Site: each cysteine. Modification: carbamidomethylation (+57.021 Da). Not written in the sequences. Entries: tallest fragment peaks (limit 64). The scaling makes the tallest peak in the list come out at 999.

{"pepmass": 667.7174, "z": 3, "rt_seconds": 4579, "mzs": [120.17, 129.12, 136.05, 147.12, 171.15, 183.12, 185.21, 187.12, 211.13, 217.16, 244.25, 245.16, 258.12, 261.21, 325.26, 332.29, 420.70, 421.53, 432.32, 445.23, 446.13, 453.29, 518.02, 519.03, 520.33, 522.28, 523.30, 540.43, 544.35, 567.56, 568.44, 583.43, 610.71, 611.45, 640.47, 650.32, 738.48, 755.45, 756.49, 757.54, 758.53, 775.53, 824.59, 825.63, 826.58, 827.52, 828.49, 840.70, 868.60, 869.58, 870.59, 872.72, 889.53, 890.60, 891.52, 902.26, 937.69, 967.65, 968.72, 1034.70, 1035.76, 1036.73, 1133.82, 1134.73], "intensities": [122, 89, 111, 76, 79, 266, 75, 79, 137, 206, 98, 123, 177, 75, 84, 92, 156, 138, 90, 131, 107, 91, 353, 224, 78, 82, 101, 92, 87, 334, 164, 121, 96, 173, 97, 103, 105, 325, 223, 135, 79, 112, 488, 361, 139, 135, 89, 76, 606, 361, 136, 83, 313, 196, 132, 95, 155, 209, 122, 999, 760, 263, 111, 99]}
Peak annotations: [(120.17, "imm. F"), (147.12, "y1"), (258.12, "b3"), (432.32, "y4"), (518.02, "y10 2+"), (544.35, "b6"), (567.56, "y11 2+"), (738.48, "b8-NH3"), (755.45, "b8"), (824.59, "y8"), (840.70, "a9"), (868.60, "b9"), (869.58, "b9 13C"), (872.72, "y17 2+"), (937.69, "y9"), (967.65, "b10"), (968.72, "b10 13C"), (1034.70, "y10"), (1035.76, "y10 13C"), (1133.82, "y11"), (1134.73, "y11 13C")]
First choice: SGLASKPNIVPISAFSTALK, high
Formula: C91H153N23O27 | Theoretical neutral mass: 2000.1306 Da | Precursor mass error: -0.1 ppm | Matched intensity: 49% | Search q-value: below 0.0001 | Organism: Toxoplasma gondii

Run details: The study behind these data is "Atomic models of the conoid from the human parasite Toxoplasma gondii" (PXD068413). This one is from Toxoplasma gondii. Digest: trypsin. Tandem mass spectra were obtained on Orbitrap Eclipse. MS2 resolution: low (0.5 m/z tolerance).